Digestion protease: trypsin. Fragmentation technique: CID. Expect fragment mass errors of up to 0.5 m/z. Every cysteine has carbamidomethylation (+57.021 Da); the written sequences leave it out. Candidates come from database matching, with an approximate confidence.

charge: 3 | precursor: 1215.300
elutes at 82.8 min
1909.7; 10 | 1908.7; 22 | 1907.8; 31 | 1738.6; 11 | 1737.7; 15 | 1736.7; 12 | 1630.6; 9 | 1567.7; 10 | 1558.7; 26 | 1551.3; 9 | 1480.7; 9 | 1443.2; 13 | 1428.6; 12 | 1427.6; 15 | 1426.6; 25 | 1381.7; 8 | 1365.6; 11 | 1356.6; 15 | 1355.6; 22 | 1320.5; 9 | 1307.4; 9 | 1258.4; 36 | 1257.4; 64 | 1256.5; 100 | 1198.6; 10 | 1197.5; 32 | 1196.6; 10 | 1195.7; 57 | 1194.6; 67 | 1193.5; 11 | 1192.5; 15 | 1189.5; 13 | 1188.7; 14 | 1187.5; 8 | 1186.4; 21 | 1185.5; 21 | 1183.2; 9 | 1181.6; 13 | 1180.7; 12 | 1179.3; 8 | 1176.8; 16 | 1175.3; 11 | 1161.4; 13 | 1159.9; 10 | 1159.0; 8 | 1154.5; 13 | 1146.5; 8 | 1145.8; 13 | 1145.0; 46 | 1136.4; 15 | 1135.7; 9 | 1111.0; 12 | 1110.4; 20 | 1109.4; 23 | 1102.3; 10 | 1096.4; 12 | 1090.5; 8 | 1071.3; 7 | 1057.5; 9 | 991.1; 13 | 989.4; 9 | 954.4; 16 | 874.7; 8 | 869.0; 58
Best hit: LIGIISYGTSGSTSDKLDVPNVAVPTYVAYASAWK (90%)
Formula: C167H259N39O52; Matched intensity: 53%; Cleavages seen: 7 of 34; Order taken from the database: L1-I5, S6-T13, S14-D15, K16-V19, P20-V22, P25-K35
Labelled peaks: 869.0 = y16^2; 954.4 = b19^2; 1096.4 = y20^2; 1109.4 = b22^2; 1145.0 = b23^2; 1185.5 = b24-H2O^2; 1188.7 = y22-H2O^2; 1194.6 = b24^2; 1197.5 = y22^2; 1256.5 = y11; 1257.4 = y11+i; 1320.5 = y25^2 or b14-NH3; 1355.6 = y12; 1356.6 = y12+i; 1426.6 = y13; 1427.6 = y13+i; 1567.7 = y30^2; 1736.7 = y16; 1737.7 = y16+i; 1907.8 = b19; 1908.7 = b19+i